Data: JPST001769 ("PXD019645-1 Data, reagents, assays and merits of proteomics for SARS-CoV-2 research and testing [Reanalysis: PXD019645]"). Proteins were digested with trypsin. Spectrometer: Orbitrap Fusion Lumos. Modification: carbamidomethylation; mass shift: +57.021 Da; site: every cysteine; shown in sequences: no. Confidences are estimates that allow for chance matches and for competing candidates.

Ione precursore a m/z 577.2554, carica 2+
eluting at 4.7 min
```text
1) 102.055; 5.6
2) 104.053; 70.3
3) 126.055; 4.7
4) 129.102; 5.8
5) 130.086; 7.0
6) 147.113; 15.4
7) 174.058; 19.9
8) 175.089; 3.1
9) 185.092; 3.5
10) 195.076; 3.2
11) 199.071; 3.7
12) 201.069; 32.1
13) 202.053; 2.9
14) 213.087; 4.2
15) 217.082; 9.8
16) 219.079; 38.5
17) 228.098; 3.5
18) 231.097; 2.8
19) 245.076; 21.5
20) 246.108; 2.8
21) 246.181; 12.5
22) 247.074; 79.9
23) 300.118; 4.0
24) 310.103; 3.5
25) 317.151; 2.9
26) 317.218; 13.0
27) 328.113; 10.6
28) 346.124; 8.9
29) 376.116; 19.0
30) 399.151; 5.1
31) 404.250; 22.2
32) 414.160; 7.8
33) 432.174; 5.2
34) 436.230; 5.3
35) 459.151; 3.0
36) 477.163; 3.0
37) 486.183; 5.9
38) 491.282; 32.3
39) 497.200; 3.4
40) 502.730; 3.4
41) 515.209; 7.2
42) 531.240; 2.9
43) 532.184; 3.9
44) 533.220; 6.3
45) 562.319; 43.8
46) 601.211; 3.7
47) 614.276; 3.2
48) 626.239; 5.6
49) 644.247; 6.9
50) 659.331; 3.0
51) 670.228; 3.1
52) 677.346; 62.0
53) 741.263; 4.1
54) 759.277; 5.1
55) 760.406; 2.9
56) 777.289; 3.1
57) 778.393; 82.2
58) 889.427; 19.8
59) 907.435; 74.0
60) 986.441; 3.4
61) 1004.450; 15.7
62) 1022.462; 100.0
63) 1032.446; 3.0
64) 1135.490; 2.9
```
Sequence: MDETDASSAVK
Match probability: 99%
Alternative assignments: none found
PTMs: none; Elemental formula: C45H76N12O21S; Precursor error: -0.5 ppm; Matched intensity: 82%; Bond coverage: 10 of 10; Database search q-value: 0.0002; Precursor neutral mass: 1152.496 Da
Marked peaks: y10 (1022.462), y8 (778.393), b2 (247.074), y9 (907.435), immonium M (104.053), y7 (677.346), y6 (562.319), a2 (219.079), y5 (491.282), y4 (404.250), int(DE) (245.076), y9-H2O (889.427), b3 (376.116), y10-H2O (1004.450), y1 (147.113), y3 (317.218), y2 (246.181), int(DET-H2O) (328.113), int(TD) (217.082), int(DET) (346.124), y1-NH3 (130.086), y1-H2O (129.102), immonium E (102.055), int(ET-H2O) (213.087), int(TD-H2O) (199.071), int(ASS-H2O) (228.098), y10-H2O(2+) (502.730), b4-H2O (459.151), y7-H2O (659.331), b4 (477.163), int(ASS) (246.108), int(ET) (231.097)